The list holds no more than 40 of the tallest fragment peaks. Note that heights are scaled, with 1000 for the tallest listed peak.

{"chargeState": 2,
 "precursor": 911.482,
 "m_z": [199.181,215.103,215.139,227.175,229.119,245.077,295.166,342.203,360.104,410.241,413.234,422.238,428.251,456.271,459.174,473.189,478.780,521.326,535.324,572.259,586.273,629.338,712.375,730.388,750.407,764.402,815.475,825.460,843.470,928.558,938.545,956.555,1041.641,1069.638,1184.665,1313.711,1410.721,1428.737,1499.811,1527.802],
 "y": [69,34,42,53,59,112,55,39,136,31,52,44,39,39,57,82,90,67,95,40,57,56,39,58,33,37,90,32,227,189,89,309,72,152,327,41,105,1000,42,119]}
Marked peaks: 295.166 [y_2 +IY], 629.338 [b_5], 730.388 [b_6 +T], 843.470 [b_7 +I], 422.238 [b_7++], 956.555 [b_8 +L], 478.780 [b_8++], 1069.638 [b_9 +L], 535.324 [b_9++], 1184.665 [b_10 +D], 1313.711 [b_11 +E], 1428.737 [b_12 +D], 1527.802 [b_13 +V], 764.402 [b_13++], 712.375 [b_6-H2O], 825.460 [b_7-H2O], 413.234 [b_7-H2O++], 938.545 [b_8-H2O], 1410.721 [b_12-H2O], 815.475 [a_7], 928.558 [a_8], 1041.641 [a_9], 1499.811 [a_13], 199.181 [IL-CO internal], 215.103 [DV internal], 215.139 [TI internal], 227.175 [IL internal], 229.119 [LD internal], 245.077 [DE internal], 342.203 [LLD internal], 360.104 [DED internal], 459.174 [DEDV internal], 473.189 [LDED internal]
Shortlist:
  SRKQETILLDEDVIY (confident, 99%)
Mods: none
Monoisotopic mass: 1820.9520 Da
Source protein: U3 small nucleolar RNA-associated protein 15 homolog (CELE_Y23H5B.5, Q9N477)
Species: Caenorhabditis elegans
Measured neutral mass: 1820.949 Da
Order not shown by the fragments: S1-E5, I14-Y15

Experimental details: Species of origin: Caenorhabditis elegans. The sample: strain: syp-4::ha(ie29); gfp::cosa-1(meIs8); genotype: HA-tagged SYP-4, GFP-tagged COSA-1; material: meiotic nuclei from germline; time: young adult (48 hours after L1); medium: peptone-enriched nematode growth medium with E. coli OP50; treatment: bait: anti-HA antibody (SYP-4::HA); extract: anti-HA immunoprecipitation, in-gel digestion. Proteins were proteolysed with chymotrypsin.